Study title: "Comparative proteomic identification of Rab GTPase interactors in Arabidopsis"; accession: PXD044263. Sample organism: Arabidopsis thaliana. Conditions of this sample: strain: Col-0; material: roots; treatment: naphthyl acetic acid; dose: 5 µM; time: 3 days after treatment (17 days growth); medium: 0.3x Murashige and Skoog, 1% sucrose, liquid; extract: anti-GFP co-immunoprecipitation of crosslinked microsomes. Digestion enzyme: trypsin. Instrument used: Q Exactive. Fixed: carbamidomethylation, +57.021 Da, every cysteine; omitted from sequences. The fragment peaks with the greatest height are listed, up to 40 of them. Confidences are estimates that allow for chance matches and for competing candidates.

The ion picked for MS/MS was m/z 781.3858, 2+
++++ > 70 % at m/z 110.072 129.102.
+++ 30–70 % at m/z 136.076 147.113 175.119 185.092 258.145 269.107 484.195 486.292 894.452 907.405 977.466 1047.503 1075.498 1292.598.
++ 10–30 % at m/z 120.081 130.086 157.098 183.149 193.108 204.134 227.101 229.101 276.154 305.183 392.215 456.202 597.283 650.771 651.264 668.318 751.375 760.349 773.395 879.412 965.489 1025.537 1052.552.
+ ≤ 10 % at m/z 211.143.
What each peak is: 147.113 y1; 204.134 y2; 305.183 y3; 392.215 y4; 894.452 y8; 965.489 y9; 484.195 b5; 597.283 b6; 668.318 b7; 129.102 y1-H2O; 130.086 y1-NH3; 456.202 a5; 110.072 H immonium; 136.076 Y immonium
Candidate peptides:
1. GTMGHIAPEYLSTGK [confident, 99%]
Calculated monoisotopic mass: 1560.7606 Da
Precursor error: -2.3 ppm
Cleavages seen: 7 of 14
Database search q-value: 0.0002
Measured neutral mass: 1560.757 Da